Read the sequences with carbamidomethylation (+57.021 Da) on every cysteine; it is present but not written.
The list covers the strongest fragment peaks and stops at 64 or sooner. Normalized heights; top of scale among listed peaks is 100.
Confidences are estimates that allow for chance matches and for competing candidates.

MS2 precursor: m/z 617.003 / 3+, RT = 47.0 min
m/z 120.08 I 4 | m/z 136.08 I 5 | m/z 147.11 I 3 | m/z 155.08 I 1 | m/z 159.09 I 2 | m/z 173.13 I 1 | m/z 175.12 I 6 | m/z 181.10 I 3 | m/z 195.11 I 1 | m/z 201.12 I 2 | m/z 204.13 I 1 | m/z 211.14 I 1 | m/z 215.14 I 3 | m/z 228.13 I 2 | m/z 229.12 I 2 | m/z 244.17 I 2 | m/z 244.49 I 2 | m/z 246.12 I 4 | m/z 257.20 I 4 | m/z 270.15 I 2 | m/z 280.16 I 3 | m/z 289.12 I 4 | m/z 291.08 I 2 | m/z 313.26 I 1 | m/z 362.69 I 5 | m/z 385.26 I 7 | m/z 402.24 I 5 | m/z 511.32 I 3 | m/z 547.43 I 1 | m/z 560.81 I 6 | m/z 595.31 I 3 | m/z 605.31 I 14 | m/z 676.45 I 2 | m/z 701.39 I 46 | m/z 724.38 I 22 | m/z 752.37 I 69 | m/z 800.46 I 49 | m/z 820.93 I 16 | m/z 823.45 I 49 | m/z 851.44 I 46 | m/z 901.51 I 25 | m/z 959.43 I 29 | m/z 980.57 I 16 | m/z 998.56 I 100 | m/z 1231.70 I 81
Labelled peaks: y1 +R = 175.12; y3 +PL = 385.26; y6 +TSQ = 701.39; y7 +V = 800.46; y8 +T = 901.51; y9 +P = 998.56; b5 = 605.31; b6 +F = 752.37; b7 +V = 851.44; y9-H2O = 980.57; a6 = 724.38; a7 = 823.45; int. TV = 201.12; int. PL = 211.14; int. DI = 229.12; Imm-F = 120.08; Imm-Y = 136.08
Proposed peptide: GRDIYFVPTVTSQPLR, 0.99
Elemental formula: C84H133N23O24
Calculated monoisotopic mass: 1847.9894 Da
Share of listed intensity explained: 71%
Bonds covered: 8 of 15
Protein match: Uncharacterized protein (CHLRE_02g111800v5, A0A2K3E312)
Species: Chlamydomonas reinhardtii

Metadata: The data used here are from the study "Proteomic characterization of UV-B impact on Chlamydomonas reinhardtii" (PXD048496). This sample is of Chlamydomonas reinhardtii origin. The sample: material: cells, membrane-enriched pellet; treatment: control (UV-B blocked); time: 16 h; medium: High Salt Medium. The digestion used trypsin. The instrument used was Q Exactive HF.